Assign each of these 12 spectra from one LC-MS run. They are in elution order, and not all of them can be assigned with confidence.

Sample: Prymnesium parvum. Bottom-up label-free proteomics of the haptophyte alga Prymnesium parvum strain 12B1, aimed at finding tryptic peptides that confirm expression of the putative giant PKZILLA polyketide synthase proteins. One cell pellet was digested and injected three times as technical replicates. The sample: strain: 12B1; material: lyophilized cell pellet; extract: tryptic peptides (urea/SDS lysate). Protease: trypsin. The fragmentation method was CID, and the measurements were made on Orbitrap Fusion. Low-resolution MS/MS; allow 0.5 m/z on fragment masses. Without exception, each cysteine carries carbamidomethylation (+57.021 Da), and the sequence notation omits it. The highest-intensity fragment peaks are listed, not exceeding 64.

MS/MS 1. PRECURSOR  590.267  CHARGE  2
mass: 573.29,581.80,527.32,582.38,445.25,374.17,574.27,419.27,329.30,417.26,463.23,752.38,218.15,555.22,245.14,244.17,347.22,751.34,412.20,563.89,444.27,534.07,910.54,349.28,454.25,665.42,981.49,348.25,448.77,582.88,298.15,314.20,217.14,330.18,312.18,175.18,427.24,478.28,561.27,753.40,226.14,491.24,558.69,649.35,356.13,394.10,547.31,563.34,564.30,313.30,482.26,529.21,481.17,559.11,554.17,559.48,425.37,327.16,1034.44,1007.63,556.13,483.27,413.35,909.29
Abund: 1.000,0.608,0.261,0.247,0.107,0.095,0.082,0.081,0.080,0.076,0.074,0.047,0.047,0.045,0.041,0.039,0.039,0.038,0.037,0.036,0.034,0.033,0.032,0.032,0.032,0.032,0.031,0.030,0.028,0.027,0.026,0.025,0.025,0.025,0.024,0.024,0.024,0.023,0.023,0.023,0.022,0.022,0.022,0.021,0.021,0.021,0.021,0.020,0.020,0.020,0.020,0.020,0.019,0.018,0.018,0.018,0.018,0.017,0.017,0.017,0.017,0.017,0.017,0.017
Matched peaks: 349.28 = y3 | 478.28 = y4 | 751.34 = y7 | 573.29 = b7 | 412.20 = b5-NH3 | 555.22 = b7-H2O | 574.27 = b7 M+1
Call: QAAGTSGEEAMK
Match confidence: favoured, 80%

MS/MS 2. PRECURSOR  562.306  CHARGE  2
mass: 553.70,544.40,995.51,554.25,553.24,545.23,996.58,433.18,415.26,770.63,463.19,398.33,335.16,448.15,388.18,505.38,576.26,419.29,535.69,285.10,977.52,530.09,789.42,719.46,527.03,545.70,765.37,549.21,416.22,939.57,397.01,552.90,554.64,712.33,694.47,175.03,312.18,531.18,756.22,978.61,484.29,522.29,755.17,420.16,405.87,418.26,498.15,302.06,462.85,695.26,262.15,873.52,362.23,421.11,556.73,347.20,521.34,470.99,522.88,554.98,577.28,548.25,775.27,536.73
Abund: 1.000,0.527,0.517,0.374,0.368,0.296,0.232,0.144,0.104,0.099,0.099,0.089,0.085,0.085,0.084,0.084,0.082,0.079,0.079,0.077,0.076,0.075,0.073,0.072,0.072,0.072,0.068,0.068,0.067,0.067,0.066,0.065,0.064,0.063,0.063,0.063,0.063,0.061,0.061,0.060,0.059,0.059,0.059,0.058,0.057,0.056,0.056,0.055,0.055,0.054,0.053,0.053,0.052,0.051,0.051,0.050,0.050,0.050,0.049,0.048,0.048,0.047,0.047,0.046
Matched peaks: 335.16 = y3 | 463.19 = y4 | 576.26 = y5 | 388.18 = y7++ | 995.51 = y9 | 548.25 = b5 | 789.42 = b7 | 873.52 = b8-NH3 | 553.70 = prec-H2O++ | 554.25 = prec-NH3++ | 996.58 = y9 M+1
Call: KGYAQLQTSK
Match confidence: secure, 99%
Calculated monoisotopic mass: 1122.6033 Da
Bond coverage: 5 of 9

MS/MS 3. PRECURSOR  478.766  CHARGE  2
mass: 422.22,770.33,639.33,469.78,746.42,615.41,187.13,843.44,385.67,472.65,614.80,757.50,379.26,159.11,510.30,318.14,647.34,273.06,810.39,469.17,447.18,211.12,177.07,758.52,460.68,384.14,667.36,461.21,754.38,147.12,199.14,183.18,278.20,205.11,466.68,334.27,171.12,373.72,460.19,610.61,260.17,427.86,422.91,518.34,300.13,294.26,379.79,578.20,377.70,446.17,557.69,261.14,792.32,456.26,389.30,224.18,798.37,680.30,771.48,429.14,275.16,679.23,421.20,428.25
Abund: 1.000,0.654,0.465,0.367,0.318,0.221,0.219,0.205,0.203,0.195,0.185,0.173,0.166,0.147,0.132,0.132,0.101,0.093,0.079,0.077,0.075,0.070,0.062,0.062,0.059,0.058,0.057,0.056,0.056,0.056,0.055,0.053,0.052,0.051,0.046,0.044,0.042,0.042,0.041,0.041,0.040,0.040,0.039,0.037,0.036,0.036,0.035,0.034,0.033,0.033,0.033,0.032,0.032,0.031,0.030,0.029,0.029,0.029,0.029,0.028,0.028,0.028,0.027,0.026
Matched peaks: 147.12 = y1 | 389.30 = y3 | 518.34 = y4 | 647.34 = y5 | 746.42 = y6 | 843.44 = y7 | 422.22 = y7++ | 211.12 = b2 | 810.39 = b7 | 421.20 = b4-H2O | 792.32 = b7-H2O | 183.18 = a2 | 469.78 = prec-H2O++
Call: LPVEEIEK
Match confidence: probable, 95%
Calculated monoisotopic mass: 955.5226 Da
Bond coverage: 6 of 7

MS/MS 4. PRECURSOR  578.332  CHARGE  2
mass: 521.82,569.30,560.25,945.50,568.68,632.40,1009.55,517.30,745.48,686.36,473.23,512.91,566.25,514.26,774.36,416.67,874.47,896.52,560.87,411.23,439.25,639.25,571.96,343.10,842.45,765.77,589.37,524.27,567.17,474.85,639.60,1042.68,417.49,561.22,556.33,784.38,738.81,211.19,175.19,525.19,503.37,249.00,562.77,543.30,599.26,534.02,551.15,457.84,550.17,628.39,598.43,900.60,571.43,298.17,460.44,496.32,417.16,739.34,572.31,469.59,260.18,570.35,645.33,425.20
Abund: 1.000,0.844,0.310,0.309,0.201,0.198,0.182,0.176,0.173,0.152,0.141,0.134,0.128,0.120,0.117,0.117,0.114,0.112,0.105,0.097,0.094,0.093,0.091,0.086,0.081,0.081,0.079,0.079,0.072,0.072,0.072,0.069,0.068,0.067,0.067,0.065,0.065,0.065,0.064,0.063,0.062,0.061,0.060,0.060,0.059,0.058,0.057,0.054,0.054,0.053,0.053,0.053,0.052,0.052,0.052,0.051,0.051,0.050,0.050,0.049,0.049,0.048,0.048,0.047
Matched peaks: 260.18 = y2 | 517.30 = y4 | 632.40 = y5 | 745.48 = y6 | 874.47 = y7 | 945.50 = y8 | 473.23 = y8++ | 1042.68 = y9 | 521.82 = y9++ | 211.19 = b2 | 411.23 = b4 | 524.27 = b5 | 639.25 = b6 | 896.52 = b8 | 1009.55 = b9 | 512.91 = y9-H2O++ | 569.30 = prec-H2O++
Call: LPAELDEKLK
Match confidence: secure, 99%
Calculated monoisotopic mass: 1154.6547 Da
Bond coverage: 8 of 9

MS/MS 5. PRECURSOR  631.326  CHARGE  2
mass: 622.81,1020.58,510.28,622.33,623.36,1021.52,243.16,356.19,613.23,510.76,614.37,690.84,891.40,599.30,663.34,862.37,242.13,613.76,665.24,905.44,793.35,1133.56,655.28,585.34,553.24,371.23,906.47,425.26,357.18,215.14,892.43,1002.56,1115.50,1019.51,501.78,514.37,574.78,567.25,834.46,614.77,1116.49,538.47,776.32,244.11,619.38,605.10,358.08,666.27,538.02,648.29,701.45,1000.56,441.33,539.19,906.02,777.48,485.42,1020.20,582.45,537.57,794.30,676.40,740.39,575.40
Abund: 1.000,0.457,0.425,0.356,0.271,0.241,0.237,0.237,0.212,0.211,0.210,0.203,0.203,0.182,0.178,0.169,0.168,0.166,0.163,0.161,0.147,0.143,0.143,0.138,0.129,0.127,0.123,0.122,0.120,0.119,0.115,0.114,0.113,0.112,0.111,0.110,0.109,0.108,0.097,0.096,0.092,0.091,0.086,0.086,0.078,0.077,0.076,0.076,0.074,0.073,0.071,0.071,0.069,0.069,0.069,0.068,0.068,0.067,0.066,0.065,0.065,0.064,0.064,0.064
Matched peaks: 425.26 = y3 | 538.47 = y4 | 834.46 = y7 | 891.40 = y8 | 1020.58 = y9 | 510.76 = y9++ | 574.78 = y10++ | 242.13 = b2 | 371.23 = b3 | 1000.56 = b9 | 1002.56 = y9-H2O | 622.33 = prec-H2O++ | 892.43 = y8 M+1 | 1021.52 = y9 M+1
Call: IQEGPQALYSR
Match confidence: secure, 99%
Calculated monoisotopic mass: 1260.6463 Da
Bond coverage: 7 of 10

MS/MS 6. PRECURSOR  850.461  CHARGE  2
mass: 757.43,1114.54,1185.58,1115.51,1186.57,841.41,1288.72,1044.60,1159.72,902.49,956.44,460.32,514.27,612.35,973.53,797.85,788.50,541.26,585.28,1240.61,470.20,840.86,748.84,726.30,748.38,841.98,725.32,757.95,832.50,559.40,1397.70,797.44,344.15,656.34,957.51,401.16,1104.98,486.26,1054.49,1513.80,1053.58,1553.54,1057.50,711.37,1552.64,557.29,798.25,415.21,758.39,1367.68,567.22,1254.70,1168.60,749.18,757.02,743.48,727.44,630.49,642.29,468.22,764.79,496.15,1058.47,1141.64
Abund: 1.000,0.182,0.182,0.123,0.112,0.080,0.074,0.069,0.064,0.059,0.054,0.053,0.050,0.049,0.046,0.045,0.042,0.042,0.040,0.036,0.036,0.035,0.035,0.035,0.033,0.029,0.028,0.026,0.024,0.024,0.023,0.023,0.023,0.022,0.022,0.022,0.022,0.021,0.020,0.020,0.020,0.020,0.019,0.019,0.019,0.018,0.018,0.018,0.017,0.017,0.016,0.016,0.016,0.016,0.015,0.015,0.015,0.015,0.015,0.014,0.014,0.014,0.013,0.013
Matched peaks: 460.32 = y4 | 559.40 = y5 | 788.50 = y8 | 902.49 = y9 | 973.53 = y10 | 1044.60 = y11 | 1159.72 = y12 | 1288.72 = y13 | 1513.80 = y15 | 757.43 = y15++ | 541.26 = b5 | 656.34 = b6 | 1240.61 = b13 | 748.38 = y15-H2O++ | 841.41 = prec-H2O++
Call: SVPKEDAANGTAVSLIK
Match confidence: secure, 99%
Calculated monoisotopic mass: 1698.9152 Da
Bond coverage: 9 of 16

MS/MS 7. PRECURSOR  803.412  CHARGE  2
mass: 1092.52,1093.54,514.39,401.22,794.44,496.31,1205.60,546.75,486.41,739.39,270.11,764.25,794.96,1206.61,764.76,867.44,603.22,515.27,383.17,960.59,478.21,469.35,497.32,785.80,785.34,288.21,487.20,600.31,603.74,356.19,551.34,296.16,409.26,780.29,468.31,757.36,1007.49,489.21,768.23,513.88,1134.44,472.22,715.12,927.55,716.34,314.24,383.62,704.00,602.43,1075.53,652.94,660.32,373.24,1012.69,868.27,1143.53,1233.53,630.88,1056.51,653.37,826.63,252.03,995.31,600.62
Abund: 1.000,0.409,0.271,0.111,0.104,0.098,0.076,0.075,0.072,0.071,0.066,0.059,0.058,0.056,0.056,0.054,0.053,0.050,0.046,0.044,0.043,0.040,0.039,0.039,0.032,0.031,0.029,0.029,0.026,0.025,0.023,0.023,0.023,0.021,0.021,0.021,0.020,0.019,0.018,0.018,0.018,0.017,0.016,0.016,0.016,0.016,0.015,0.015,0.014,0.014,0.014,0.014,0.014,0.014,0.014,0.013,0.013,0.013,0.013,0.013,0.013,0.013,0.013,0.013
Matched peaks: 551.34 = y5 | 780.29 = y7 | 867.44 = y8 | 1092.52 = y11 | 546.75 = y11++ | 1205.60 = y12 | 603.22 = y12++ | 288.21 = b3 | 401.22 = b4 | 514.39 = b5 | 739.39 = b8 | 927.55 = b10 | 270.11 = b3-H2O | 383.17 = b4-H2O | 496.31 = b5-H2O | 486.41 = a5 | 794.44 = prec-H2O++ | 515.27 = b5 M+1 | 868.27 = y8 M+1 | 1093.54 = y11 M+1 | 1206.61 = y12 M+1
Call: SSLLLPGASTQSMASR
Match confidence: secure, 99%
Calculated monoisotopic mass: 1604.8192 Da
Bond coverage: 7 of 15

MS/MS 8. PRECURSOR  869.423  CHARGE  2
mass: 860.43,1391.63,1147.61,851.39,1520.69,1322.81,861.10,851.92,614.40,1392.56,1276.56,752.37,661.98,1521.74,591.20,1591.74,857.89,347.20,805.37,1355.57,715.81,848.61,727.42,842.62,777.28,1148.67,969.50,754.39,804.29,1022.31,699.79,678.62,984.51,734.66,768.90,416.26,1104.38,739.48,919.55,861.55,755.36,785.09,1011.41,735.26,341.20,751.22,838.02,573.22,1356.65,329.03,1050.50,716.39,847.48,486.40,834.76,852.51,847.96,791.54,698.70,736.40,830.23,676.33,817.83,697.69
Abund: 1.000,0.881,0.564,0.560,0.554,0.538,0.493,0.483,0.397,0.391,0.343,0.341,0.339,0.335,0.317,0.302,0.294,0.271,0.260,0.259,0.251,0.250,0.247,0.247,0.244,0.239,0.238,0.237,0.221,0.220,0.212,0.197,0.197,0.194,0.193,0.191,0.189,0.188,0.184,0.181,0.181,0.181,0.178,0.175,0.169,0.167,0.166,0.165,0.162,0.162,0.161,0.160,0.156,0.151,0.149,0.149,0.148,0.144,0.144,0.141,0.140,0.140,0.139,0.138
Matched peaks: 347.20 = y3 | 591.20 = y5 | 1022.31 = y8 | 1355.57 = y11 | 791.54 = y13++ | 716.39 = b7 | 1147.61 = b10 | 1276.56 = b11 | 1391.63 = b12 | 1520.69 = b13 | 1591.74 = b14 | 573.22 = y5-H2O | 860.43 = prec-H2O++ | 1148.67 = b10 M+1 | 1356.65 = y11 M+1 | 1392.56 = b12 M+1 | 1521.74 = b13 M+1
Call: VGLLSFVCRDEDEAK
Match confidence: secure, 99%
Calculated monoisotopic mass: 1736.8403 Da
Bond coverage: 8 of 14

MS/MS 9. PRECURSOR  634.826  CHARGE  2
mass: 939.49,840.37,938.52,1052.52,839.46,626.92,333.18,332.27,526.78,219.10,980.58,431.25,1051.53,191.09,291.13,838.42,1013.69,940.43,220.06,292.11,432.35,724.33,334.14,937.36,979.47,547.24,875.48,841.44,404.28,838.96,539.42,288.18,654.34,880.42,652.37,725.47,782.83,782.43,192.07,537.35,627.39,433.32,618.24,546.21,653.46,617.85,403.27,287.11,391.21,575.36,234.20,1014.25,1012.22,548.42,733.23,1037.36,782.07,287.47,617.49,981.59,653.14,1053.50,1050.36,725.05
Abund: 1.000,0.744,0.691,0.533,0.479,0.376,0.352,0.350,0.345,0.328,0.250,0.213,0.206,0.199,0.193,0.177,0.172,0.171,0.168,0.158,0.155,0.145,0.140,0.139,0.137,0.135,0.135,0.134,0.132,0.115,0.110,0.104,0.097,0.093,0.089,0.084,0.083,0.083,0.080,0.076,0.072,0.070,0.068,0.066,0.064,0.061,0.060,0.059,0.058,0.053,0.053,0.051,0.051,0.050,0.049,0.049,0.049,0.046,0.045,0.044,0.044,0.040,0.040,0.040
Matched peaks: 234.20 = y2 | 291.13 = y3 | 537.35 = y5 | 652.37 = y6 | 838.42 = y8 | 937.36 = y9 | 219.10 = b2 | 332.27 = b3 | 431.25 = b4 | 546.21 = b5 | 191.09 = a2 | 403.27 = a4
Call: AFIVDADFVGSK
Match confidence: probable, 90%
Calculated monoisotopic mass: 1267.6449 Da
Bond coverage: 8 of 11

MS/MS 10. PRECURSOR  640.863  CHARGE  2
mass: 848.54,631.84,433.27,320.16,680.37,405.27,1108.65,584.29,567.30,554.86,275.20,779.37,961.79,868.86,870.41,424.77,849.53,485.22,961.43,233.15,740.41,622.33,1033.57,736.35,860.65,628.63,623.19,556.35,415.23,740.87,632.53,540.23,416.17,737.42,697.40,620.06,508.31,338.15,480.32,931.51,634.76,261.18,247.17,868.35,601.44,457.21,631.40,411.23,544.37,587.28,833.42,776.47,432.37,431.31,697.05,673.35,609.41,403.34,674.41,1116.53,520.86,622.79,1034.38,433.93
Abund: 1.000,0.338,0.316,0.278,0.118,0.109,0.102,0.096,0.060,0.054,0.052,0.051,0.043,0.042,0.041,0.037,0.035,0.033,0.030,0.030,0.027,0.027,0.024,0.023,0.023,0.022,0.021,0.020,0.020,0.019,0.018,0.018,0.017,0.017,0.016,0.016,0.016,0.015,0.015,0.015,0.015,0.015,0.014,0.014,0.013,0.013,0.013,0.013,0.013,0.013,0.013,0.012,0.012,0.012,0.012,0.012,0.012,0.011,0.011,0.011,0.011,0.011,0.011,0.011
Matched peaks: 680.37 = y6 | 848.54 = y8 | 424.77 = y8++ | 1108.65 = y10 | 554.86 = y10++ | 320.16 = b3 | 433.27 = b4 | 415.23 = b4-H2O | 584.29 = b6-NH3 | 405.27 = a4 | 631.84 = prec-H2O++ | 849.53 = y8 M+1
Call: TAFIPAATITFK
Match confidence: secure, 99%
Calculated monoisotopic mass: 1279.7176 Da
Bond coverage: 4 of 11

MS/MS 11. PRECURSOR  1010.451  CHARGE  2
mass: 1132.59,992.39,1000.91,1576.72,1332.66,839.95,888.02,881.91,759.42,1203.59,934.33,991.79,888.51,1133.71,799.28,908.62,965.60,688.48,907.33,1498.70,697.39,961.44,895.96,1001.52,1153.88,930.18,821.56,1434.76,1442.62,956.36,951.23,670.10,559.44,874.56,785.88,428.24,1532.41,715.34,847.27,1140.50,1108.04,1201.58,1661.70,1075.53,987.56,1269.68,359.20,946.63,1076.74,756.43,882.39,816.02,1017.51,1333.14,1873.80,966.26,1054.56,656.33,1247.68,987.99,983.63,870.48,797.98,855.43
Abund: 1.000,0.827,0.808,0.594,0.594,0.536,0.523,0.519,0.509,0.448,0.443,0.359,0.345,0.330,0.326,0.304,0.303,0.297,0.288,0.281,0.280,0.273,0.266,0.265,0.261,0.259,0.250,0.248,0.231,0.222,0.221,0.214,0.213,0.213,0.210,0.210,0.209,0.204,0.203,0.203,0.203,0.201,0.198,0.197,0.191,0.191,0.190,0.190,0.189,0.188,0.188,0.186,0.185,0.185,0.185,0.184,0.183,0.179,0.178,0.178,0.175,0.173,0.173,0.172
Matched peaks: 359.20 = y3 | 759.42 = y7 | 1017.51 = y9 | 1132.59 = y10 | 1203.59 = y11 | 1332.66 = y12 | 1576.72 = y14 | 881.91 = y15++ | 1532.41 = b14 | 1661.70 = b15 | 1873.80 = b17 | 799.28 = b7-H2O | 559.44 = y5 or b5 | 688.48 = y6 or b6 | 870.48 = b8-H2O or y8-H2O | 888.51 = y8 or b8 | 1001.52 = prec-H2O++ | 1133.71 = y10 M+1
Call: SAVWDEEADEEAEAEVLK
Match confidence: secure, 99%
Calculated monoisotopic mass: 2018.8957 Da
Bond coverage: 10 of 17

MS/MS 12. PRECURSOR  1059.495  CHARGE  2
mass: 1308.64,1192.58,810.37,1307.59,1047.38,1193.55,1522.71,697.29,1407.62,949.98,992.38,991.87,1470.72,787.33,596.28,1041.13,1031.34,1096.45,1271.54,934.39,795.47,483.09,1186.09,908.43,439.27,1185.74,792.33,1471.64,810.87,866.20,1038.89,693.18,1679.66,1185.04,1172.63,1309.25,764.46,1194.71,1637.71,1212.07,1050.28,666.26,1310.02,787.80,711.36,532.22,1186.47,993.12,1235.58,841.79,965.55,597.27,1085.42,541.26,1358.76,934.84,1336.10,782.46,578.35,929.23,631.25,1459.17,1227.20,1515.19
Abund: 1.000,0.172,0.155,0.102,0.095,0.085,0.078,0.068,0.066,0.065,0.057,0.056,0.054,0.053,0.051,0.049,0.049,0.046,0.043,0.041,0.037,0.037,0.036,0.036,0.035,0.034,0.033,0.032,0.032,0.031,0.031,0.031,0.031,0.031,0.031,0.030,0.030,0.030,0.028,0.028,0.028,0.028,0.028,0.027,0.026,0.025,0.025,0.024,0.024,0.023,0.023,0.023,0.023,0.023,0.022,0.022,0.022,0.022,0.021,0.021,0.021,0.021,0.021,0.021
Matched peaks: 439.27 = y3 | 666.26 = y5 | 795.47 = y6 | 908.43 = y7 | 1308.64 = y11 | 1407.62 = y12 | 1522.71 = y13 | 1637.71 = y14 | 596.28 = b5 | 711.36 = b6 | 810.37 = b7 | 1679.66 = b15 | 578.35 = b5-H2O | 792.33 = b7-H2O | 1192.58 = b11-H2O | 782.46 = a7 | 597.27 = b5 M+1
Call: IGFYDDVPDSTIEQVYEK
Match confidence: secure, 99%
Calculated monoisotopic mass: 2116.9841 Da
Bond coverage: 8 of 17